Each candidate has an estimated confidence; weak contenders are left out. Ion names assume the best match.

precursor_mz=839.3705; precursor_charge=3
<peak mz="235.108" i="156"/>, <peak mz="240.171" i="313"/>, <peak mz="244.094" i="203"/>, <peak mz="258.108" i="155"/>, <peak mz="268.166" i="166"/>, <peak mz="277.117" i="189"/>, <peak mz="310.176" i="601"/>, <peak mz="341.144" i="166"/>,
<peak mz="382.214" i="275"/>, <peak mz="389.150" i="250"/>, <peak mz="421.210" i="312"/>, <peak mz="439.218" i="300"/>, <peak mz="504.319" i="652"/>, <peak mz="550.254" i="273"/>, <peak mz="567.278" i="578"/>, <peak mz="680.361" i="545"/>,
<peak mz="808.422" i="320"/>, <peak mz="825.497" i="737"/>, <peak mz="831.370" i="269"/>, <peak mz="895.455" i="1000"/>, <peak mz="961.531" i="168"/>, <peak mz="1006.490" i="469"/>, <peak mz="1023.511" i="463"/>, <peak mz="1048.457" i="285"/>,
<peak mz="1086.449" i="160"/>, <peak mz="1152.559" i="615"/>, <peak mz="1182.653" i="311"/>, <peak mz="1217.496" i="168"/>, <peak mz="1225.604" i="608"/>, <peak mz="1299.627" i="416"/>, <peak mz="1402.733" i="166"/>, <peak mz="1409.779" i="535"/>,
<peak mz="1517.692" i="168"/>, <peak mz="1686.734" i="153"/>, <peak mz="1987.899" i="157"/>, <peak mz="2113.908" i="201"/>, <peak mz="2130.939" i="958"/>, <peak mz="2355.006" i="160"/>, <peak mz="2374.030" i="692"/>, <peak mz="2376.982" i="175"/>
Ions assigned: none
Leading candidate: no reliable match

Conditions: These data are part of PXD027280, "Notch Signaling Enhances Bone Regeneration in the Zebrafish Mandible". The sample material stems from Danio rerio. Sample conditions: material: regenerating mandible tissue. The digest was prepared with trypsin. Measurements were performed with Q Exactive HF as the instrument. Note that fragments of known charge are reported as if singly charged.